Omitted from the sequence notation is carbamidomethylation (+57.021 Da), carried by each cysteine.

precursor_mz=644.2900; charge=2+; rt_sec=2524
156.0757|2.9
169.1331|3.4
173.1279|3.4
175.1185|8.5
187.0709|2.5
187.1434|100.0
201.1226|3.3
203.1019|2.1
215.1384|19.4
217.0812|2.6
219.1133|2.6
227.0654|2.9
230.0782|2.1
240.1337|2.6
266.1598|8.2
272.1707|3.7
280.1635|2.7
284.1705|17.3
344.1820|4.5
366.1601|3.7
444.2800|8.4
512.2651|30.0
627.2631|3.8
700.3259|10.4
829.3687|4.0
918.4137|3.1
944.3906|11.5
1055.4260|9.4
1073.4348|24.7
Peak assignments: 187.0709 int EG, 187.1434 a2, 215.1384 b2, 266.1598 y2-H2O, 284.1705 y2, 344.1820 b3, 366.1601 int PMH, 512.2651 y4, 627.2631 b6-H2O, 700.3259 y6, 829.3687 y7, 944.3906 y8, 1055.4260 y9-H2O, 1073.4348 y9
Putative peptide: TIEDEGMPMHK [confident, 99%]
Modifications: none; Formula: C53H86N14O19S2; Calculated monoisotopic mass: 1286.5635 Da; Error: +1.5 ppm; Intensity explained: 82%; Cleavages seen: 6 of 10; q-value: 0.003; Order not shown by the fragments: T1-I2, G6-M7, P8-M9, H10-K11

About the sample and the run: The digesting enzyme was trypsin. Instrument used: Q Exactive.